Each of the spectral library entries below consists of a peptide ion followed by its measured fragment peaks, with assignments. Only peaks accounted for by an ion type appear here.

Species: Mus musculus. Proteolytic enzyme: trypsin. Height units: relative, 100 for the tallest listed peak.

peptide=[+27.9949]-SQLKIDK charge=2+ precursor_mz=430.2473
116.0345	9.0 b1
129.1022	100.0 y1-H2O
130.0863	56.1 y1-NH3
147.1127	65.6 y1
216.0983	18.5 a2
226.0818	51.3 b2-H2O
242.1860	20.1 int. LK
244.0925	78.9 b2
262.1393	59.0 y2
364.2215	19.0 y6-NH3 2+
375.2234	45.6 y3
421.2397	9.0 parent-H2O 2+
421.7352	13.1 parent-NH3 2+
485.3091	11.8 y4-H2O
503.3188	46.9 y4
581.3324	9.1 b5-NH3
598.3589	16.6 b5
616.4032	46.6 y5
713.3783	18.9 b6
Confidence: high

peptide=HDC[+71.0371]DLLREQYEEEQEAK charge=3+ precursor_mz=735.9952
101.0714	7.5 imm. Q
102.0552	14.6 imm. E
110.0715	100.0 imm. H
129.1023	37.0 y1-H2O
130.0864	20.2 y1-NH3
136.0756	7.7 imm. Y
147.1128	33.4 y1
200.1392	6.6 y2-H2O
201.0867	8.2 int. EA
218.1499	48.9 y2
253.0929	50.0 b2
258.1084	8.9 int. EQ
329.1829	8.4 y3-H2O
347.1909	6.7 y3
475.2498	6.2 y4
542.1666	13.6 b4
591.2713	9.5 b9 2+
604.2946	6.6 y5
655.2451	6.6 b5
672.8020	10.0 b10 2+
729.9960	8.1 parent-H2O 3+
730.3222	16.0 parent-NH3 3+
733.3323	6.1 y6
801.8442	28.2 b12 2+
832.9088	13.4 y13 2+
866.3685	29.1 b13 2+
890.4251	8.3 y14 2+
930.3968	22.5 b14 2+
977.4469	32.0 y15 2+
994.9171	16.7 b15 2+
1034.9589	39.4 y16 2+
Confidence: high

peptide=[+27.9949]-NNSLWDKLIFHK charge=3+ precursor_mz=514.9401
110.0715	64.3 imm. H
120.0808	52.7 imm. F
129.1022	100.0 y1-H2O
130.0861	29.3 y1-NH3
143.0447	13.4 b1
147.1127	43.2 y1
159.0915	86.9 imm. W
239.0772	27.2 b2-H2O
240.0606	15.4 b2-NH3
257.0876	18.7 b2
266.1597	27.0 y2-H2O
284.1714	50.9 y2
285.1338	49.1 int. FH
302.1137	14.9 int. WD
326.1088	29.2 b3-H2O
398.2167	16.6 int. IFH
431.2397	67.9 y3
450.7686	17.2 y7 2+
543.8096	59.2 y8 2+
544.3211	79.8 y4
600.3519	26.7 y9 2+
643.8637	20.5 y10 2+
657.4080	41.1 y5
785.4958	22.0 y6
900.5268	28.5 y7
1086.6055	14.5 y8
Confidence: high